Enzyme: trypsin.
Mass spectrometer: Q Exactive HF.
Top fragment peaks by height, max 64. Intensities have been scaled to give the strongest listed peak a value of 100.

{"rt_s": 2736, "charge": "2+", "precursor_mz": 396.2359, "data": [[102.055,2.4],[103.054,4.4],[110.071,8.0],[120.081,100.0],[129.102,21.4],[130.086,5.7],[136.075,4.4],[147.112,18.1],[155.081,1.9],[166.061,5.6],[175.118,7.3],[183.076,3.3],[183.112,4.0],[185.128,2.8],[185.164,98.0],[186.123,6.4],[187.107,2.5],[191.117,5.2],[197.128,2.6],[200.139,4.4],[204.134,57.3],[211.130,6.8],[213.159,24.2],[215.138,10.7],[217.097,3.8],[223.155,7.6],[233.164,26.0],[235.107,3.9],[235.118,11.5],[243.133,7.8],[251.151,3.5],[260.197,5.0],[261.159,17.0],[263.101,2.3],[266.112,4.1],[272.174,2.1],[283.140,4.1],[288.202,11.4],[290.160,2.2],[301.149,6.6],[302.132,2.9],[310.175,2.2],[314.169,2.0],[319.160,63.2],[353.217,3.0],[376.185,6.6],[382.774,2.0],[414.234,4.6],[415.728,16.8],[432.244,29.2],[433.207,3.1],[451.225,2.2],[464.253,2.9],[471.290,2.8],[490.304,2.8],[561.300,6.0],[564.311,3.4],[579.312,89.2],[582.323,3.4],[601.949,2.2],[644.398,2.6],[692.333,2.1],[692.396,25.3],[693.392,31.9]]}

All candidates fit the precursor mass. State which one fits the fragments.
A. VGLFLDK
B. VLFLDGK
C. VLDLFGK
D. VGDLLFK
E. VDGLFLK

(B)
The number of matched b and y ions is 2 for A, 8 for B, 6 for C, 2 for D and 3 for E.

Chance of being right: 99%
Peak labels: 120.081: immonium F, 185.164: a2, 579.312: y5, 319.160: y3, 204.134: y2, 432.244: y4, 233.164: LF-28 internal, 692.396: y6, 213.159: b2, 129.102: y1-18, 147.112: y1, 261.159: LF internal, 301.149: y3-18, 376.185: FLD internal, 186.123: y2-18, 561.300: y5-18, 130.086: y1-17, 414.234: y4-18, 433.207: FLDG internal, 302.132: y3-17, 187.107: y2-17, 290.160: y5(2+)